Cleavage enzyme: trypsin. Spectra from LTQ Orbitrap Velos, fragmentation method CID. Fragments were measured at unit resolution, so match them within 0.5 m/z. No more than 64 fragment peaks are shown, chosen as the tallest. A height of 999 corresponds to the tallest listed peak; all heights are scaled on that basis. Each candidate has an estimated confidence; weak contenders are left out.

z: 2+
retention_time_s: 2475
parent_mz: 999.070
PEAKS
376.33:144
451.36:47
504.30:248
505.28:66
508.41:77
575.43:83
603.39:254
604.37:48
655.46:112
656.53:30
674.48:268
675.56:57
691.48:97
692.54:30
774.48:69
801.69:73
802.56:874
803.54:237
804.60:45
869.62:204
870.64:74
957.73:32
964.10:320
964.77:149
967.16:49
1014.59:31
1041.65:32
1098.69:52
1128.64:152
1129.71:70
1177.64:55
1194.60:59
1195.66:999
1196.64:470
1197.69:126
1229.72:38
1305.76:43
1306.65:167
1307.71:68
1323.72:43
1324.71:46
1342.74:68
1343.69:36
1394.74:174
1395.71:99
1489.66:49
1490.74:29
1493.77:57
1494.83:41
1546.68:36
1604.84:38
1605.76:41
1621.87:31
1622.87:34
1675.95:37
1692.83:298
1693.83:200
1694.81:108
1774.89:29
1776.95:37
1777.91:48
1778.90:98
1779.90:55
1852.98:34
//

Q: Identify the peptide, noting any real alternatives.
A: (itraq8)-AQVAQPGGDTIFGK(itraq8)
How sure: 0.99

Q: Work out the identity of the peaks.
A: 376.33 = b(1); 451.36 = y(1); 504.30 = b(2); 505.28 = b(2) isotope; 508.41 = y(2); 575.43 = a(3); 603.39 = b(3); 604.37 = b(3) isotope; 655.46 = y(3); 674.48 = b(4); 675.56 = b(4) isotope; 774.48 = a(5); 802.56 = b(5); 803.54 = b(5) isotope; 869.62 = y(5); 870.64 = y(5) isotope; 1041.65 = y(7); 1098.69 = y(8); 1128.64 = b(9); 1129.71 = b(9) isotope; 1177.64 = y(9)-H2O; 1195.66 = y(9); 1196.64 = y(9) isotope; 1229.72 = b(10); 1305.76 = y(10)-H2O; 1306.65 = y(10)-NH3; 1307.71 = y(10)-NH3 isotope; 1323.72 = y(10); 1324.71 = b(11)-H2O; 1342.74 = b(11); 1343.69 = b(11) isotope; 1394.74 = y(11); 1395.71 = y(11) isotope; 1493.77 = y(12); 1494.83 = y(12) isotope; 1604.84 = y(13)-NH3; 1605.76 = y(13)-NH3 isotope; 1621.87 = y(13); 1622.87 = y(13) isotope

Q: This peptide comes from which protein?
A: Adenosine 5'-monophosphoramidase HINT1 (Hint1, P62959, Rattus norvegicus), residues 8 to 21.

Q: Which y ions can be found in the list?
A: y1, y2, y3, y5, y7, y8, y9, y10, y11, y12 and y13.

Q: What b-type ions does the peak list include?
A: b1, b2, b3, b4, b5, b9, b10 and b11.